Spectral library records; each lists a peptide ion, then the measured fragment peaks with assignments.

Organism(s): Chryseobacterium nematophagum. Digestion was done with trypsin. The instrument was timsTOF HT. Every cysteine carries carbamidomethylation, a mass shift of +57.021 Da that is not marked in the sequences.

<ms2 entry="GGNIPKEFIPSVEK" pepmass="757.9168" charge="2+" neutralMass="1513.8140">
<moz>297.155 314.185 541.299 559.309 615.355 616.346 672.402 696.360 749.382 819.460 843.436 898.507 956.498 956.524 1027.559 1043.566 1076.605 1140.612 1173.655 1286.738 1360.711 1469.814 1496.804 1513.274 1513.761 1514.826 1516.719</moz>
<y>1.0 3.1 1.4 11.4 5.1 1.4 1.1 1.2 1.6 1.5 2.3 1.3 1.1 5.4 1.2 1.1 1.7 1.6 30.1 2.0 1.0 1.6 4.2 1.2 7.9 100.0 1.2</y>
<ann>"" "" "y5-H2O" "y5" "internal PKEFI" "" "y6" "b7" "" "y7" "b8" "" "" "b9" "" "" "y9" "b11" "y10" "y11" "" "" "" "" "" "prec" ""</ann>
</ms2>
ID confidence: secure, 99%